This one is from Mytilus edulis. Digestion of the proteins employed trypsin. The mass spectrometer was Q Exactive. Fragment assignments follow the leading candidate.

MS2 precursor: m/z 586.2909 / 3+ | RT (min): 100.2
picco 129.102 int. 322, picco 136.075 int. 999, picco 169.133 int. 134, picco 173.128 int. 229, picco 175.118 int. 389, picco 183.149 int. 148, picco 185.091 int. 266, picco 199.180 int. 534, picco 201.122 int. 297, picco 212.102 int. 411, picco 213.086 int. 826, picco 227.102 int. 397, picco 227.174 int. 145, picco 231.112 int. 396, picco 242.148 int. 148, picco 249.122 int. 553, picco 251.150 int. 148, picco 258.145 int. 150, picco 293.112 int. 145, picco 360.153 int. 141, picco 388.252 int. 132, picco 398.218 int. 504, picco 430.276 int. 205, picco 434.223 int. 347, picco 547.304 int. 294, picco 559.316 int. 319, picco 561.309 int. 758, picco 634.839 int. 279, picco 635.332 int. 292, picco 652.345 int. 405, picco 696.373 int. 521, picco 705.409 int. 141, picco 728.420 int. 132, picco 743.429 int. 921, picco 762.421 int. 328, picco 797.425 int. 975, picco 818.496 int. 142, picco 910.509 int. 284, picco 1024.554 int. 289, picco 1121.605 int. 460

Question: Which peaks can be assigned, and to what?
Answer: 175.118 (y(1) +R) | 430.276 (y(4) +GVV) | 559.316 (y(5) +E) | 696.373 (y(6) +H) | 797.425 (y(7) +T) | 910.509 (y(8) +I) | 1024.554 (y(9) +N) | 1121.605 (y(10) +P) | 561.309 (y(10)++) | 634.839 (y(11)++ +F) | 249.122 (a(2)) | 360.153 (int FPD)

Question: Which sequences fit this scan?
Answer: EFPDFPNITHEGVVR, secure, 99%

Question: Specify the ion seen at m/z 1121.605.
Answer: m/z 1121.605 is y(10): the last 10 residues (PNITHEGVVR), charge 1+.

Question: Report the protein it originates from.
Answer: PrlC (MEDL_1095, A0A8S3PS05), residues 70 to 84.